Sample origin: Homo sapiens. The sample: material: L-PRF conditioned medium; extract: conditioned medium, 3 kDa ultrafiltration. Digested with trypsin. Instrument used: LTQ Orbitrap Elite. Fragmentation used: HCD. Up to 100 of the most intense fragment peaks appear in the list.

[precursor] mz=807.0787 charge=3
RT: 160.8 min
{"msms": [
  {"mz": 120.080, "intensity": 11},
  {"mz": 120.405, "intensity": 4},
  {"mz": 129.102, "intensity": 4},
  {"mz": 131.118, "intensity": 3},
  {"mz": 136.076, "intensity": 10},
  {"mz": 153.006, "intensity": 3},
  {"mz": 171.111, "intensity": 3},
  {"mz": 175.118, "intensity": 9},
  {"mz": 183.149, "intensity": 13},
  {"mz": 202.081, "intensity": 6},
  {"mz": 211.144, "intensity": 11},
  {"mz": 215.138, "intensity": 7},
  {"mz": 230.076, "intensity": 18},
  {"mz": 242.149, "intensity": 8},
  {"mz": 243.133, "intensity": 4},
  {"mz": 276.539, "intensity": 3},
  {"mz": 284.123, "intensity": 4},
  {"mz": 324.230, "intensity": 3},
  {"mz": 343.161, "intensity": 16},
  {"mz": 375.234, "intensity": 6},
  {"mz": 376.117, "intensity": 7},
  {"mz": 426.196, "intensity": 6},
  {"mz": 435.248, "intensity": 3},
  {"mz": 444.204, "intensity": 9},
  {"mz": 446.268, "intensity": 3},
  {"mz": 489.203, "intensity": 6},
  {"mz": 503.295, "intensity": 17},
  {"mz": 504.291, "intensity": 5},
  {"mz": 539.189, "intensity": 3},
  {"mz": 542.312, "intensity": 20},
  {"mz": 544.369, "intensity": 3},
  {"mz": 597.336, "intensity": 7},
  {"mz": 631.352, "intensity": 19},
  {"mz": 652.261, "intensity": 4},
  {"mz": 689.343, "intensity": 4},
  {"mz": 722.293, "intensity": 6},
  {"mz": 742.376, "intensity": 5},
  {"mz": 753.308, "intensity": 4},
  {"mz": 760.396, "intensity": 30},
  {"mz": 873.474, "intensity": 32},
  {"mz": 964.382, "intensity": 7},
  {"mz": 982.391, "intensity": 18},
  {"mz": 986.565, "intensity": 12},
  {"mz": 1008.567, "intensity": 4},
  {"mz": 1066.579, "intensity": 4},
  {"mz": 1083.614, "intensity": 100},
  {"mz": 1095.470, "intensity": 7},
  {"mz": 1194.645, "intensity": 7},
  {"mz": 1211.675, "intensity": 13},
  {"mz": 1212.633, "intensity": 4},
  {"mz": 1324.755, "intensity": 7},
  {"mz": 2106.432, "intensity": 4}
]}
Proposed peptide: NDLTYDMEILQPLLEQGASLR
Probability correct: 99%
Next best: none
PTMs: none; Elemental formula: C105H171N27O36S; Monoisotopic mass: 2418.2101 Da; Error: +1.7 ppm; Intensity explained: 86%; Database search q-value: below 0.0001; Protein match: Multimerin-1 (MMRN1, Q13201); Location: 640-660; Cleavage: one end was not made by the enzyme; Residues the ladder does not order: N1-D2, Y5-D6, M7-E8, S19-L20
Fragment matches: y1+ = 175.12, y3+ = 375.23, y4+ = 446.27, y5+ = 503.30, y6+ = 631.35, y7+ = 760.40, y8+ = 873.47, y9+ = 986.57, y10+ = 1083.61, y10++ = 542.31, y11+ = 1211.68, y12+ = 1324.76, b2+ = 230.08, b3+ = 343.16, b4+ = 444.20, b6+ = 722.29, b8+ = 982.39, b9+ = 1095.47, y7-H2O+ = 742.38, y10-NH3+ = 1066.58, y11-NH3+ = 1194.65, y11-H2O++ = 597.34, b4-H2O+ = 426.20, b8-H2O+ = 964.38, a2+ = 202.08, int. PL-CO = 183.15, int. PL = 211.14, int. LT = 215.14, int. LQ = 242.15, int. EI = 243.13, int. PLL = 324.23, int. DME = 376.12, int. DMEI = 489.20, immonium Y = 136.08